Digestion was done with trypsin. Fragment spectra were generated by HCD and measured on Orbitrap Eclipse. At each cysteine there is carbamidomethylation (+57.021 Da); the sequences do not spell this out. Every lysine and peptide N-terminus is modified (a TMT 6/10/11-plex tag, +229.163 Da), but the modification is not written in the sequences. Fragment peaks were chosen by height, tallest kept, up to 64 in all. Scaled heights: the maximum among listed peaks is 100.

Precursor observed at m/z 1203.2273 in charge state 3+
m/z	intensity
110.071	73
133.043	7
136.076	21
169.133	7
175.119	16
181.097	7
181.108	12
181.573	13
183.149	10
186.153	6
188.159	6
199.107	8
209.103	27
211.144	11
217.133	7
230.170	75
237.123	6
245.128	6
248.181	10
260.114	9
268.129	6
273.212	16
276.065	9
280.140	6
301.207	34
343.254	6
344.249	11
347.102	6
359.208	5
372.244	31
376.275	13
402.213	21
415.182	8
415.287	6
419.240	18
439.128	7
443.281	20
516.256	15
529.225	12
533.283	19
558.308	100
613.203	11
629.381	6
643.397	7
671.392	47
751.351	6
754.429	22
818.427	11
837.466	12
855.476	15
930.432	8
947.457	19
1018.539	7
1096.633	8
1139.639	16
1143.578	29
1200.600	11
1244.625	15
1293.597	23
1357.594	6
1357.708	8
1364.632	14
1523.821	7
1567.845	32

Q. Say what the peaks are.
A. 558.31 b4 | 230.17 cleaved tag | 110.07 Imm-H | 671.39 b5 | 301.21 b1 | 1567.85 y14 | 372.24 b2 | 1143.58 y10 | 209.10 int. AH | 1293.60 b10-CH4SO | 754.43 b6-CH4SO | 402.21 y3-NH3 | 136.08 Imm-Y | 443.28 b3 | 947.46 y8 | 533.28 y4 | 419.24 y3 | 175.12 y1 | 273.21 a1 | 855.48 b7-CH4SO | 516.26 y4-NH3 | 1244.63 y11 | 1364.63 b11-CH4SO | 529.23 int. PTSEN | 181.11 int. AH-CO | 211.14 int. PL | 344.25 a2 | 818.43 b6 | 183.15 int. PL-CO | 276.07 int. CD | 930.43 y8-NH3 | 415.18 int. PTSE | 1357.71 y12 | 199.11 int. TP | 439.13 int. YCD | 181.10 int. TP-H2O | 217.13 int. PF-CO | 1018.54 b8-CH4SO | 643.40 a5 | 133.04 Imm-C(cam) | 245.13 int. PF | 280.14 int. AHA | 347.10 int. CDA | 415.29 a3 | 1357.59 b10

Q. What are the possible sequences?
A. AAADLM(ox)TYCDAHACEDPLITPVPTSENPFR, 0.99

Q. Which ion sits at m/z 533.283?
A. The peak at m/z 533.283 comes from y4, that is, the last 4 residues (NPFR), charge 1+.

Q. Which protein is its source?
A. Guanine nucleotide-binding protein G(I)/G(S)/G(O) subunit gamma-3 (Gng3, P63216), residues 37 to 66.

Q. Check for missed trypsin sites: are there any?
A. None present.